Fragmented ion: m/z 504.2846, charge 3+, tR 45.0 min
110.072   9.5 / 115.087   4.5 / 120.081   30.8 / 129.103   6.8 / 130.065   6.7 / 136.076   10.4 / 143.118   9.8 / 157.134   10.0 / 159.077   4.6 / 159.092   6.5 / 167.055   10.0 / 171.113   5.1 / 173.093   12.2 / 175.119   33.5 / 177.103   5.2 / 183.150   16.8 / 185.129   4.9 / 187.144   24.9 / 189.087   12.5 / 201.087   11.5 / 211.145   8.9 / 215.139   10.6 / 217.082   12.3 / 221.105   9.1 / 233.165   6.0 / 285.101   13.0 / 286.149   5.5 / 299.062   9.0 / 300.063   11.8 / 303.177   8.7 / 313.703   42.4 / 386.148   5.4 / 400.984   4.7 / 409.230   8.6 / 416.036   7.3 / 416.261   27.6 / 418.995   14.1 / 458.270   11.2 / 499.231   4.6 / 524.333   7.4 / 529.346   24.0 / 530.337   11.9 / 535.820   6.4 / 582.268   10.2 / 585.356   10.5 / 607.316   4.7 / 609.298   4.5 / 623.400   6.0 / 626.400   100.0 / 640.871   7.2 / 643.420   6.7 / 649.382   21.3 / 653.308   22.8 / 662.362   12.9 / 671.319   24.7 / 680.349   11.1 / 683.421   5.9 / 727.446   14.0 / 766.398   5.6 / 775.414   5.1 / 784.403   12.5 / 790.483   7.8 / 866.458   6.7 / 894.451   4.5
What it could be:
1. M(+15.99)HTLTALTPLLQR	very high
Calculated mass: 1509.8337 Da; Share of listed intensity explained: 57%; Protein: Uncharacterized protein (FRAAL2211, Q0RNM6); Protein positions: 67-79; Precursor neutral mass: 1509.832 Da; Stretches of unproven order: M1-H2, T5-A6
Fragment ions: 110.072 -> H immonium, 157.134 -> internal AL-CO, 173.093 -> internal TA, 175.119 -> y1, 183.150 -> internal PL-CO, 185.129 -> internal AL, 187.144 -> internal TL-CO, 211.145 -> internal PL, 215.139 -> internal TL, 221.105 -> b2-CH4SO, 285.101 -> b2, 286.149 -> y2-NH3, 303.177 -> y2, 313.703 -> y5 2+, 386.148 -> b3, 416.261 -> y3, 499.231 -> b4, 529.346 -> y4, 582.268 -> b5-H2O, 607.316 -> b6-CH4SO, 626.400 -> y5, 653.308 -> b6-H2O, 671.319 -> b6, 727.446 -> y6, 766.398 -> b7-H2O, 784.403 -> b7

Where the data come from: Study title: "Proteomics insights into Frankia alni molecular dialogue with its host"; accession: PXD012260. Organism(s): Frankia alni ACN14a. Sample conditions: strain: ACN14a. The peptides result from digestion with trypsin. The mass spectrometer was Q Exactive.